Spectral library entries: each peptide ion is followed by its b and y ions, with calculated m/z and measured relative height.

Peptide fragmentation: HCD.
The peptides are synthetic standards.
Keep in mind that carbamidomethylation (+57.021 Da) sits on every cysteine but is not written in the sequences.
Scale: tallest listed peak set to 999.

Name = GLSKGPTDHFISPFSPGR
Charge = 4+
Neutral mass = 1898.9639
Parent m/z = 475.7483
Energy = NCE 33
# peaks
[165.100, 293] (y3++)
[171.113, 108] (b2)
[175.119, 251] (y1)
[208.616, 67] (y4++)
[232.140, 186] (y2)
[258.145, 40] (b3)
[329.193, 999] (y3)
[330.677, 39] (y6++)
[414.216, 13] (b12+++)
[416.225, 894] (y4)
[443.261, 28] (b5)
[446.566, 9] (b13+++)
[447.227, 290] (b9++)
[520.762, 333] (b10++)
[548.283, 14] (y15+++)
[563.294, 214] (y5)
[577.293, 202] (y16+++)
[577.304, 202] (b11++)
[620.820, 714] (b12++)
[641.362, 22] (b7)
[660.346, 71] (y6)
[669.346, 49] (b13++)
[729.362, 59] (y13++)
[742.880, 38] (b14++)
[747.378, 9] (y7)
[756.389, 67] (b8)
[893.448, 63] (b9)
[1040.516, 20] (b10)
[1153.600, 19] (b11)
[1240.632, 15] (b12)
//

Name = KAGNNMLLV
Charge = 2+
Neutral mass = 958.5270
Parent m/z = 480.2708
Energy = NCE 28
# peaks
[118.086, 299] (y1)
[231.170, 373] (y2)
[243.127, 12] (b5++)
[308.647, 152] (b6++)
[365.189, 49] (b7++)
[371.204, 15] (b4)
[421.731, 11] (b8++)
[485.247, 270] (b5)
[616.287, 596] (b6)
[729.371, 999] (b7)
[842.455, 421] (b8)
//

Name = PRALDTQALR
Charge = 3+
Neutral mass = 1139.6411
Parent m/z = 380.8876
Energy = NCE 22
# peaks
[175.119, 165] (y1)
[180.124, 16] (y3++)
[219.645, 20] (b4++)
[244.153, 26] (y4++)
[254.161, 27] (b2)
[277.158, 315] (b5++)
[288.203, 188] (y2)
[294.677, 79] (y5++)
[325.198, 37] (b3)
[327.682, 162] (b6++)
[352.190, 21] (y6++)
[359.240, 999] (y3)
[391.711, 115] (b7++)
[438.282, 103] (b4)
[487.299, 302] (y4)
[522.301, 44] (y9++)
[553.309, 428] (b5)
[588.346, 83] (y5)
[654.357, 125] (b6)
[703.373, 31] (y6)
[782.416, 37] (b7)
//

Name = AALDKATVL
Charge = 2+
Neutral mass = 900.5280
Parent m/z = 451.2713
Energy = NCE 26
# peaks
[132.102, 999] (y1)
[143.081, 638] (b2)
[231.170, 168] (y2)
[256.166, 80] (b3)
[332.218, 9] (y3)
[336.190, 48] (b7++)
[371.193, 58] (b4)
[380.234, 228] (y7++)
[385.724, 14] (b8++)
[403.255, 16] (y4)
[415.753, 27] (y8++)
[499.287, 71] (b5)
[531.350, 123] (y5)
[570.325, 122] (b6)
[646.377, 598] (y6)
[671.372, 619] (b7)
[759.461, 875] (y7)
[770.441, 518] (b8)
[830.498, 102] (y8)
//

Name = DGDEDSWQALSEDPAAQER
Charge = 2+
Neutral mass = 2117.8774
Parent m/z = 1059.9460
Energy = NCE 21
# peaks
[175.119, 61] (y1)
[304.162, 113] (y2)
[432.220, 147] (y3)
[503.257, 104] (y4)
[532.152, 50] (b5)
[619.184, 57] (b6)
[671.347, 483] (y6)
[786.374, 349] (y7)
[805.263, 145] (b7)
[851.887, 38] (y15++)
[915.417, 131] (y8)
[933.322, 176] (b8)
[1002.432, 999] (y18++)
[1002.449, 999] (y9)
[1004.359, 340] (b9)
[1115.533, 364] (y10)
[1117.443, 475] (b10)
[1186.570, 440] (y11)
[1204.475, 96] (b11)
[1314.628, 251] (y12)
[1333.518, 108] (b12)
[1448.545, 191] (b13)
[1500.708, 56] (y13)
[1587.740, 43] (y14)
//